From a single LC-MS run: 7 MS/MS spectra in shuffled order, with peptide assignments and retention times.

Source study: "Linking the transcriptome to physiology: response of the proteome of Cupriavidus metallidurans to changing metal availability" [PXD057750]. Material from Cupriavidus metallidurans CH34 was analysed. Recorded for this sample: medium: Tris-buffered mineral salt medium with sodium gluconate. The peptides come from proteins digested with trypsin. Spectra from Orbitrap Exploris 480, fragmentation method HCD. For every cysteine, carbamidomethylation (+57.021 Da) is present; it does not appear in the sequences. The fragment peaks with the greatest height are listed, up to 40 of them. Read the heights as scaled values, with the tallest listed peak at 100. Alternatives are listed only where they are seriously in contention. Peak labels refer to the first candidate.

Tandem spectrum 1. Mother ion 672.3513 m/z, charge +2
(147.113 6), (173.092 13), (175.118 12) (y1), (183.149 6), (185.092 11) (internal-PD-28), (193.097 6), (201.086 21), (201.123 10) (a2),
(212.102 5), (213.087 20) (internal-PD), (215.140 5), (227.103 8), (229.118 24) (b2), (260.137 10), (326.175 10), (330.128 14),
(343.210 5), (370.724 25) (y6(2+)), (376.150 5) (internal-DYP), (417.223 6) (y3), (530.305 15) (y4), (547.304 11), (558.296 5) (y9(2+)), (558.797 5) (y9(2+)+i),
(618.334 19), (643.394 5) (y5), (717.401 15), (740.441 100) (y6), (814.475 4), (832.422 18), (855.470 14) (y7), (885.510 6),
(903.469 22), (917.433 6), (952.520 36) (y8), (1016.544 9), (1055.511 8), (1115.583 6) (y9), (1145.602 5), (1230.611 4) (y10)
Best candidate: IDYPDPILNQR
Confidence: high, 99%
Probable co-eluting peptide: AEELADVAGFPAR (2+, m/z 673.34): 201.086: b2, 330.128: b3, 343.210: y3, 618.334: y6, 717.401: y7, 903.469: y9, 1145.602: y11
Recorded at 77.6 min

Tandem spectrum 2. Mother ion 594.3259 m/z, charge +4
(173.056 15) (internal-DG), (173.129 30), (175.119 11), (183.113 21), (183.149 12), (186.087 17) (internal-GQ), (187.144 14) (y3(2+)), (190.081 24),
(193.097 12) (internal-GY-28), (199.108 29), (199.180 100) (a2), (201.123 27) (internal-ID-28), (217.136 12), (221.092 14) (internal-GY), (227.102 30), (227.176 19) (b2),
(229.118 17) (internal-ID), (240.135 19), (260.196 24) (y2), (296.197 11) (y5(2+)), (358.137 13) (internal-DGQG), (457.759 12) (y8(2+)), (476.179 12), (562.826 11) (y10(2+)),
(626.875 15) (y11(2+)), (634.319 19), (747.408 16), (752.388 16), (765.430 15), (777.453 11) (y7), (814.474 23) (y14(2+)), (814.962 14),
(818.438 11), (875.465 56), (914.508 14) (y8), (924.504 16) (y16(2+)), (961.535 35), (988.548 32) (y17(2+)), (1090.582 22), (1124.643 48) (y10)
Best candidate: IIDGQGYVFEKPIHADFALIK
Confidence: high, 99%
Recorded at 111.2 min

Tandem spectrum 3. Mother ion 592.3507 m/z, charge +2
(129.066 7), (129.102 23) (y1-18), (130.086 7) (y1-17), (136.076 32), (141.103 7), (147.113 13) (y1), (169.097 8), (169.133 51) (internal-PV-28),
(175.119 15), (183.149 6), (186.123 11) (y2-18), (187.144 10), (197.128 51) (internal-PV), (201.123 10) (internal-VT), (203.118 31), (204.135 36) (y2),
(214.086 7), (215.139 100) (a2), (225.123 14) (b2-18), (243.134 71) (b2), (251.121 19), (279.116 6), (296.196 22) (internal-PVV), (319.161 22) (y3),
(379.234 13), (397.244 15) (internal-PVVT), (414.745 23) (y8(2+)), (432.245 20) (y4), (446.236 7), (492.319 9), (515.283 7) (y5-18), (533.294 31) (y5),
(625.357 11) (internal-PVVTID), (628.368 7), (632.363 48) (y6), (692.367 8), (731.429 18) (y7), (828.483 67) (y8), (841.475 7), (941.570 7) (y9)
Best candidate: ELLPVVTIDGK
Confidence: high, 99%
Recorded at 98.5 min

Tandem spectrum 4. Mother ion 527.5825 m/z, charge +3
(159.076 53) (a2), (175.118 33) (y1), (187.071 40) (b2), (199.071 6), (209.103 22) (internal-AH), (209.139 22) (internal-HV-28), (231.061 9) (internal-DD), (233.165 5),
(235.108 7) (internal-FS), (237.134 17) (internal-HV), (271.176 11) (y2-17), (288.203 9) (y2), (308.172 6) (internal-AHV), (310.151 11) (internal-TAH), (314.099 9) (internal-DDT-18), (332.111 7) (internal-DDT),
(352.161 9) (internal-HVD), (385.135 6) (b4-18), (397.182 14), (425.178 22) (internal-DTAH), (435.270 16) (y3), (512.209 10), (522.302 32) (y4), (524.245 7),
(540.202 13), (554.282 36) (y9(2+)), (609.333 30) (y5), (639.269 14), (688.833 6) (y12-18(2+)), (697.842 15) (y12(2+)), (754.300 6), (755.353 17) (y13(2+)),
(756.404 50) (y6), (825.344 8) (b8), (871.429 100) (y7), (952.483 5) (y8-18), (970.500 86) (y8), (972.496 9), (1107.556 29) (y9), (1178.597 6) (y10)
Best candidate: ADDTAHVDFSSFLR
Confidence: high, 99%
Recorded at 96.1 min

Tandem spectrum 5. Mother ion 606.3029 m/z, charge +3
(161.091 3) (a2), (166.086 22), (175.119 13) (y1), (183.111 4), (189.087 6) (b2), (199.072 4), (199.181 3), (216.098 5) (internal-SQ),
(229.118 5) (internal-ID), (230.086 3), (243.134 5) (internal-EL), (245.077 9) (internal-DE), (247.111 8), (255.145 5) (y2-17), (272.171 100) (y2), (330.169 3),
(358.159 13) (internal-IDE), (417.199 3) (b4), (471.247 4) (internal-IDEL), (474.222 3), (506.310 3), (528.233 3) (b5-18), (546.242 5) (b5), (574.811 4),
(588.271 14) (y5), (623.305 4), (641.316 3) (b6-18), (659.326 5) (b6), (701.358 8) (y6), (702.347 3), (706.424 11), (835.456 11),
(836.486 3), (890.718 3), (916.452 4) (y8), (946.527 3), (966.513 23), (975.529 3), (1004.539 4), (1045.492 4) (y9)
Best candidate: STIDELIESQINSDPR
Confidence: high, 99%
Recorded at 106.0 min

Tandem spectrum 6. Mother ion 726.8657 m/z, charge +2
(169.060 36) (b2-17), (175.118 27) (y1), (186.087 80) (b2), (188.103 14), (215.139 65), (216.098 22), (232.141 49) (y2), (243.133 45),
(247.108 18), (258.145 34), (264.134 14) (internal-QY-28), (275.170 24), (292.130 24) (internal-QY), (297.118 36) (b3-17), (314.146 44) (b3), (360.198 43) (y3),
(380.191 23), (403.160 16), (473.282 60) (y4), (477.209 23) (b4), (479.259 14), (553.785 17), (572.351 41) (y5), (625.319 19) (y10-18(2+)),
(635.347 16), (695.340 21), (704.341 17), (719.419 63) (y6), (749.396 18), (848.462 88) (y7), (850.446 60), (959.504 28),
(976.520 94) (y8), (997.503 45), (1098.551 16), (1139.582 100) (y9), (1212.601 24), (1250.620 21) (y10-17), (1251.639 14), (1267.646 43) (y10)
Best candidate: GQQYQEFVLQGR
Confidence: high, 99%
Recorded at 66.5 min

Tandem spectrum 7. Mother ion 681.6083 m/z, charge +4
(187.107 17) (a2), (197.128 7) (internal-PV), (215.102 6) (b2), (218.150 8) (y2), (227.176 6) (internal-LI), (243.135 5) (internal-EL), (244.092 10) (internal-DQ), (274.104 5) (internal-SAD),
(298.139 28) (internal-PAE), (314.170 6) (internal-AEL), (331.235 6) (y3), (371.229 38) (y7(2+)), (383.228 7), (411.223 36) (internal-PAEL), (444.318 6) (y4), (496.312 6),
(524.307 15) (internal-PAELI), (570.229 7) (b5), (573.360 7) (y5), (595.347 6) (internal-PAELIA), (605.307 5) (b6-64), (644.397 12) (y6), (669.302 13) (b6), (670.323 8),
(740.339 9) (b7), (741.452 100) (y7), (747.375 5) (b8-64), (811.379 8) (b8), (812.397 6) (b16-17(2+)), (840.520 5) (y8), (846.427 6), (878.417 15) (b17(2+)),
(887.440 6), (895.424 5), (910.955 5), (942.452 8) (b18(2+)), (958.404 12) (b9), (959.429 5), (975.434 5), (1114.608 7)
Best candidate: DVAM[Oxidation]HVAAM[Oxidation]KPVSLSADQVPAELIAK
Confidence: high, 99%
Recorded at 90.1 min